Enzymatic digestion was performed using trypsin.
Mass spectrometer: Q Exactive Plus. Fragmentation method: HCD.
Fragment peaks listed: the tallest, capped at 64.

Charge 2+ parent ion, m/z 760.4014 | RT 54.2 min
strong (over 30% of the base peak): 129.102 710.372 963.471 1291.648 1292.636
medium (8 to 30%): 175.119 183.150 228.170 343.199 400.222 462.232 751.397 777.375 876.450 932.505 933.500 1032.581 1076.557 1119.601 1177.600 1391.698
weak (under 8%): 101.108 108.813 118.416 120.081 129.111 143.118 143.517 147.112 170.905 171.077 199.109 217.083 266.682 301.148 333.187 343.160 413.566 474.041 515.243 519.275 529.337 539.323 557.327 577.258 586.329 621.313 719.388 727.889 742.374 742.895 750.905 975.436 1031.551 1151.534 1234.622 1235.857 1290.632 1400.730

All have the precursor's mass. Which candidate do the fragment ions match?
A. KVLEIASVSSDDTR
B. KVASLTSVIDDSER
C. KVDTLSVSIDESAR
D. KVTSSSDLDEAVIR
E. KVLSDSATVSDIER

(C)

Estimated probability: 99%
Interpreted peaks: 1292.636 y12, 963.471 y9, 777.375 y7, 175.119 y1, 1177.600 y11, 228.170 b2, 876.450 y8, 1076.557 y10, 751.397 precursor-H2O²⁺, 343.199 b3, 1391.698 y13, 462.232 y4, 101.108 a1, 577.258 y5, 333.187 y3, 557.327 b5, 539.323 b5-H2O, 529.337 a5, 217.083 int. DT